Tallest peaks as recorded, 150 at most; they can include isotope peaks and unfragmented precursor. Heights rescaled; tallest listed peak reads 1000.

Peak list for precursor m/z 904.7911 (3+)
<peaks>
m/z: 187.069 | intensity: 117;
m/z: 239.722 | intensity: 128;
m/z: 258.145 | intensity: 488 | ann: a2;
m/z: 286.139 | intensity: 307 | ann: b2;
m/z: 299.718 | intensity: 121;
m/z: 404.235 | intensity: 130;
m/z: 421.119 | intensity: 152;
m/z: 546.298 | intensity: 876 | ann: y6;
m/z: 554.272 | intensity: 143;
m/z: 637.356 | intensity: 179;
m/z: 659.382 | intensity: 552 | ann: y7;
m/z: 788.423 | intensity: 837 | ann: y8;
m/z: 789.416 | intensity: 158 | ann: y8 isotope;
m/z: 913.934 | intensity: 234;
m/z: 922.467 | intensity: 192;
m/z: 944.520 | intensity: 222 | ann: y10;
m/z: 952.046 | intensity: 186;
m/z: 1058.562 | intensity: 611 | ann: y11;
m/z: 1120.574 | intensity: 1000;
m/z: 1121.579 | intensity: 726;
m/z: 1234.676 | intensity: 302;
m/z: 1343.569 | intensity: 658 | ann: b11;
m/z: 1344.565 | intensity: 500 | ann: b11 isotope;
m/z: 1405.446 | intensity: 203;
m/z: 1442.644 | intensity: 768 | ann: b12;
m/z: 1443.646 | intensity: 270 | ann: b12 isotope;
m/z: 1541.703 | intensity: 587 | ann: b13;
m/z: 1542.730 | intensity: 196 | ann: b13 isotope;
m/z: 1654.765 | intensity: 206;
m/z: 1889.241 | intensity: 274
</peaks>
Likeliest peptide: D(cam)LEEIEAHAYDVVLNGVELGGGSIR - 0.20; or (cam)-DLEEIEAHAYDVVLNGVELGGGSIR - 0.05; or (cam)-DIEEIEAHAYDVVLNGVELGGGSIR - 0.05
Observed mass: 2711.351 Da

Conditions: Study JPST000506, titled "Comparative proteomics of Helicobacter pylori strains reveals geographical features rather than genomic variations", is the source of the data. Recorded for this sample: organism: Helicobacter pylori. The proteins underwent trypsin digestion.